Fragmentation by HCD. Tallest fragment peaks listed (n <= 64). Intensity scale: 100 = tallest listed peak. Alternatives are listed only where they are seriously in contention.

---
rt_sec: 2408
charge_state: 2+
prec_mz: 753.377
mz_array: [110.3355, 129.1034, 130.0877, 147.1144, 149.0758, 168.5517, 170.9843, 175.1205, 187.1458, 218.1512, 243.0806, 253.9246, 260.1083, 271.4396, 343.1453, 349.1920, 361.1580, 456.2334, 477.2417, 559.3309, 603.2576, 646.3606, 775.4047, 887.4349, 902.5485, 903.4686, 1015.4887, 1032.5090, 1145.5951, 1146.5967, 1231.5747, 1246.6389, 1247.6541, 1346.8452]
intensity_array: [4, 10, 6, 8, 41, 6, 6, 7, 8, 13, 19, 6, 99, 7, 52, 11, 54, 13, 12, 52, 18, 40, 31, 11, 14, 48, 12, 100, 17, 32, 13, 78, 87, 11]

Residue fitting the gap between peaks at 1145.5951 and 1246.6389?
Gap 101.0438: threonine (T), residue mass 101.0477.

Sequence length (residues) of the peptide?
Length: 13 residues.

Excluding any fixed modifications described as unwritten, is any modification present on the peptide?
Nope.

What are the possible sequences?
MQTIEQESPIMAK (0.99)

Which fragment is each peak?
1032.51 y9 | 260.11 b2 | 1246.64 y11 | 361.16 b3 | 343.15 b3-H2O | 559.33 y5 | 903.47 y8 | 646.36 y6 | 775.40 y7 | 243.08 b2-NH3 | 1145.60 y10 | 456.23 b4-H2O | 218.15 y2 | 1015.49 y9-NH3 | 349.19 y3 | 129.10 y1-H2O | 147.11 y1 | 130.09 y1-NH3